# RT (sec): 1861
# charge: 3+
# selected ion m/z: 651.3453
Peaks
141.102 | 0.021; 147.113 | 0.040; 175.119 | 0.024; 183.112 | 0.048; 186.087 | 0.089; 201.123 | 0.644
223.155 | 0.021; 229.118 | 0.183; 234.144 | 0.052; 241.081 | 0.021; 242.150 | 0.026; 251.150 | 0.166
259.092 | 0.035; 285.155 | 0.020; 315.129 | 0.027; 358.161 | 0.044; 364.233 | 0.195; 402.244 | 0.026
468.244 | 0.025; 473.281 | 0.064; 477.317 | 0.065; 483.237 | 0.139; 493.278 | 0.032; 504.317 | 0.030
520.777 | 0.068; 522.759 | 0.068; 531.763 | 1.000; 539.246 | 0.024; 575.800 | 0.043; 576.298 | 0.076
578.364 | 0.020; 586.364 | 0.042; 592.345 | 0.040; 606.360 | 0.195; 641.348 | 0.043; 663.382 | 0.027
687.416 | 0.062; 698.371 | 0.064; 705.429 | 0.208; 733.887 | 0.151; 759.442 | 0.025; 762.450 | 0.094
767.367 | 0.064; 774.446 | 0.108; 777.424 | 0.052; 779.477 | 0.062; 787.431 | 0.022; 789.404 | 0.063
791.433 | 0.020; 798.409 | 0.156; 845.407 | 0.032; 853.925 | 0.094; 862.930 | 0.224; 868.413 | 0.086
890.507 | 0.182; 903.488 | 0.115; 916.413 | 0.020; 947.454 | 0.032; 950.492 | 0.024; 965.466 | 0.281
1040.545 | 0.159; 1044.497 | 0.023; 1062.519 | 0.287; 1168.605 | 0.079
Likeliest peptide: LHIIEVGQPPTGNQSFSK
Probability correct: 0.99
Chemical formula: C87H138N24O27 | Theoretical neutral mass: 1951.0163 Da | Intensity explained: 68% | Species: Nezara viridula | Measured neutral mass: 1951.014 Da | Residues whose order the peaks leave open: L1-H2, G12-Q14, S15-F16
Fragment ions:
y1 147.11
GQ internal 186.09
EV-CO internal 201.12
a2 223.16
EV internal 229.12
y2 234.14
b2 251.15
VGQ internal 285.16
b3 364.23
y4 468.24
b4 477.32
y9++ 483.24
HIIE internal 493.28
y10-H2O++ 522.76
y10++ 531.76
a5 578.36
b5 606.36
b6-H2O 687.42
b6 705.43
b14-H2O++ 733.89
b7 762.45
y7 767.37
y8 868.41
b8 890.51
y9-H2O 947.45
y9 965.47
y10 1062.52

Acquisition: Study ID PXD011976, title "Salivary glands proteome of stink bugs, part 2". Material from Nezara viridula was analysed. Conditions of this sample: material: salivary glands; sex and stage: mature female; extract: soluble protein extract, trypsin digest. The sample was digested using trypsin. Spectra were acquired on Q Exactive Plus.